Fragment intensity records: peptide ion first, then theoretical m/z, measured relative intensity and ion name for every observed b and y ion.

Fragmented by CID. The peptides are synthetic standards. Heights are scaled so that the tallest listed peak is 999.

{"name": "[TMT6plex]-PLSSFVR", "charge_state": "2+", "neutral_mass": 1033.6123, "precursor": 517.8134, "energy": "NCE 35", "data": [[175.12, 416, "y1"], [274.19, 36, "y2"], [298.16, 24, "y5++"], [327.22, 12, "b1"], [421.26, 71, "y3"], [440.31, 226, "b2"], [508.29, 678, "y4"], [527.34, 119, "b3"], [595.32, 309, "y5"], [614.37, 345, "b4"], [708.40, 119, "y6"], [761.44, 999, "b5"], [860.51, 809, "b6"]]}

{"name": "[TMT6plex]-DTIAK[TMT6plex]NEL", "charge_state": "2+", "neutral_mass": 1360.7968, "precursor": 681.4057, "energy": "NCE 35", "data": [[345.20, 360, "b1"], [402.24, 50, "y5++"], [446.24, 210, "b2"], [494.32, 410, "b5++"], [551.34, 300, "b6++"], [559.33, 220, "b3"], [615.86, 999, "b7++"], [630.37, 180, "b4"], [732.45, 210, "y4"], [803.48, 430, "y5"], [916.57, 190, "y6"], [987.62, 20, "b5"], [1017.61, 430, "y7"]]}

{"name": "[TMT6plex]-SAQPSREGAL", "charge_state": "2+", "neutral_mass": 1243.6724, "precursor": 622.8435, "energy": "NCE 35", "data": [[203.14, 10, "y2"], [317.20, 160, "b1"], [388.24, 200, "b2"], [389.20, 60, "y4"], [428.75, 210, "b6++"], [429.23, 110, "y8++"], [493.27, 240, "b7++"], [516.30, 999, "b3"], [521.78, 150, "b8++"], [545.30, 80, "y5"], [557.30, 440, "b9++"], [632.34, 30, "y6"], [700.38, 130, "b5"], [729.39, 619, "y7"], [856.48, 10, "b6"], [857.45, 100, "y8"], [928.48, 240, "y9"]]}

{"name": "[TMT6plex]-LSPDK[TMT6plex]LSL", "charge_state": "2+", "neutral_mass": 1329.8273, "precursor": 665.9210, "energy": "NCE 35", "data": [[343.25, 360, "b1"], [345.24, 10, "y4++"], [402.76, 80, "y5++"], [430.29, 370, "b2"], [494.80, 10, "y7++"], [500.32, 230, "b5++"], [527.34, 10, "b3"], [556.86, 320, "b6++"], [600.37, 639, "b7++"], [642.37, 999, "b4"], [689.48, 949, "y4"], [804.50, 40, "y5"], [901.56, 519, "y6"], [988.59, 559, "y7"]]}

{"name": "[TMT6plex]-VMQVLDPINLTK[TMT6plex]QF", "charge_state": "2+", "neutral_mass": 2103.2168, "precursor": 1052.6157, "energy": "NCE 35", "data": [[329.24, 40, "b1"], [460.28, 60, "b2"], [588.34, 210, "b3"], [651.40, 50, "y3"], [652.87, 20, "y9++"], [687.41, 180, "b4"], [752.45, 60, "y4"], [800.49, 160, "b5"], [865.53, 50, "y5"], [888.50, 20, "y13++"], [906.05, 120, "b12++"], [915.52, 999, "b6"], [970.08, 300, "b13++"], [979.58, 130, "y6"], [1012.57, 30, "b7"], [1092.66, 10, "y7"], [1125.65, 50, "b8"], [1189.71, 889, "y8"], [1239.70, 30, "b9"], [1304.74, 160, "y9"], [1352.78, 20, "b10"], [1417.83, 140, "y10"], [1453.83, 20, "b11"], [1516.89, 50, "y11"], [1644.95, 20, "y12"], [1775.99, 50, "y13"]]}

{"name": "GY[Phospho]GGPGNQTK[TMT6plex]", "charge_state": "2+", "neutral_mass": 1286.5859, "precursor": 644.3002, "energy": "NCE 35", "data": [[301.06, 20, "b2"], [358.08, 70, "b3"], [376.28, 240, "y1"], [415.10, 100, "b4"], [437.25, 200, "y6++"], [465.76, 100, "y7++"], [477.32, 270, "y2"], [494.27, 360, "y8++"], [512.15, 60, "b5"], [569.18, 170, "b6"], [605.38, 999, "y3"], [615.79, 330, "y9++"], [683.22, 80, "b7"], [719.42, 70, "y4"], [776.45, 60, "y5"], [811.28, 80, "b8"], [873.50, 110, "y6"], [912.32, 60, "b9"], [930.52, 80, "y7"], [987.54, 30, "y8"]]}

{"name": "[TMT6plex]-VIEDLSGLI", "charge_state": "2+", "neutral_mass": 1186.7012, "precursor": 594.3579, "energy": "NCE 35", "data": [[389.24, 45, "y4"], [571.37, 45, "b3"], [799.48, 91, "b5"], [886.51, 91, "b6"], [943.53, 999, "b7"], [1056.61, 91, "b8"]]}

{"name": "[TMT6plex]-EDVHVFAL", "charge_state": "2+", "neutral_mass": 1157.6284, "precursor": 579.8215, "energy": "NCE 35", "data": [[350.21, 30, "y3"], [355.69, 400, "b4++"], [405.22, 549, "b5++"], [449.28, 20, "y4"], [474.24, 200, "b2"], [478.76, 669, "b6++"], [514.27, 999, "b7++"], [573.31, 40, "b3"], [685.40, 70, "y6"], [710.37, 130, "b4"], [809.44, 190, "b5"]]}

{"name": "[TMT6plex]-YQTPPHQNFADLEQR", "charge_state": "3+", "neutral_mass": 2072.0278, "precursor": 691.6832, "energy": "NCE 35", "data": [[303.18, 420, "y2"], [393.23, 80, "b1"], [432.22, 60, "y3"], [477.26, 430, "b6++"], [521.29, 200, "b2"], [541.29, 649, "b7++"], [545.30, 659, "y4"], [560.77, 20, "y9++"], [598.31, 500, "b8++"], [622.34, 839, "b3"], [629.30, 90, "y10++"], [660.33, 250, "y5"], [671.84, 270, "b9++"], [677.83, 30, "y11++"], [707.36, 150, "b10++"], [719.39, 40, "b4"], [726.35, 440, "y12++"], [731.37, 400, "y6"], [764.87, 999, "b11++"], [776.88, 30, "y13++"], [816.45, 20, "b5"], [821.41, 180, "b12++"], [878.44, 380, "y7"], [885.94, 679, "b13++"], [949.97, 100, "b14++"], [953.50, 330, "b6"], [992.48, 609, "y8"], [1081.56, 30, "b7"], [1120.54, 290, "y9"], [1257.60, 70, "y10"], [1354.65, 50, "y11"]]}

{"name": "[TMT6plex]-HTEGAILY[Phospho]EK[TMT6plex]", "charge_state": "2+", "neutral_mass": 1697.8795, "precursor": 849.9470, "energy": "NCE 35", "data": [[367.23, 320, "b1"], [376.28, 400, "y1"], [468.28, 160, "b2"], [476.28, 10, "b7++"], [487.76, 50, "y5++"], [505.32, 180, "y2"], [551.79, 20, "y7++"], [597.32, 619, "b3"], [597.79, 130, "b8++"], [654.34, 220, "b4"], [725.38, 529, "b5"], [748.35, 420, "y3"], [838.46, 280, "b6"], [861.43, 509, "y4"], [951.55, 290, "b7"], [974.52, 500, "y5"], [1045.55, 210, "y6"], [1102.57, 999, "y7"], [1194.58, 140, "b8"], [1231.62, 90, "y8"], [1323.62, 340, "b9"], [1332.66, 420, "y9"]]}

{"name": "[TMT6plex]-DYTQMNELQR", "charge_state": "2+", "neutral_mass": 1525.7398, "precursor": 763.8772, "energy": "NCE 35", "data": [[303.18, 76, "y2"], [330.18, 22, "y5++"], [345.20, 630, "b1"], [416.26, 489, "y3"], [459.73, 152, "y7++"], [508.26, 217, "b2"], [545.30, 195, "y4"], [591.78, 141, "y9++"], [609.31, 413, "b3"], [659.35, 228, "y5"], [737.37, 999, "b4"], [790.39, 239, "y6"], [868.41, 510, "b5"], [918.45, 326, "y7"], [982.45, 380, "b6"], [1019.49, 413, "y8"], [1111.49, 912, "b7"], [1182.56, 945, "y9"], [1224.58, 391, "b8"], [1352.64, 445, "b9"]]}

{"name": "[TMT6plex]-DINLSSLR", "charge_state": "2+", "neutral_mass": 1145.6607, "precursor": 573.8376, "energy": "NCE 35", "data": [[175.12, 300, "y1"], [231.64, 10, "y4++"], [288.20, 100, "y2"], [345.20, 999, "b1"], [375.24, 90, "y3"], [458.28, 410, "b2"], [462.27, 190, "y4"], [685.41, 629, "b4"], [689.39, 420, "y6"], [772.44, 569, "b5"], [802.48, 989, "y7"], [859.47, 699, "b6"], [972.56, 380, "b7"]]}

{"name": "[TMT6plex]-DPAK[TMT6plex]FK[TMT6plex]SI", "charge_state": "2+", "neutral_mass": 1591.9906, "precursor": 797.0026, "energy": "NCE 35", "data": [[345.20, 90, "b1"], [540.86, 20, "y5++"], [576.39, 20, "y3"], [624.91, 999, "y7++"], [687.94, 50, "b6++"], [723.46, 30, "y4"], [731.46, 50, "b7++"], [870.54, 20, "b4"], [1017.61, 10, "b5"], [1248.81, 140, "y7"]]}

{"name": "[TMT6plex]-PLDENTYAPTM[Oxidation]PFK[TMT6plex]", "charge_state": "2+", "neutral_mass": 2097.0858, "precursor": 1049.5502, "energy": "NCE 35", "data": [[376.28, 83, "y1"], [555.33, 583, "b3"], [620.40, 500, "y3"], [684.38, 166, "b4"], [798.42, 166, "b5"], [899.47, 166, "b6"], [965.53, 416, "y6"], [1036.57, 83, "y7"], [1062.53, 333, "b7"], [1133.57, 999, "b8"], [1331.67, 83, "b10"], [1414.72, 166, "y10"], [1478.70, 166, "b11"], [1543.77, 166, "y11"]]}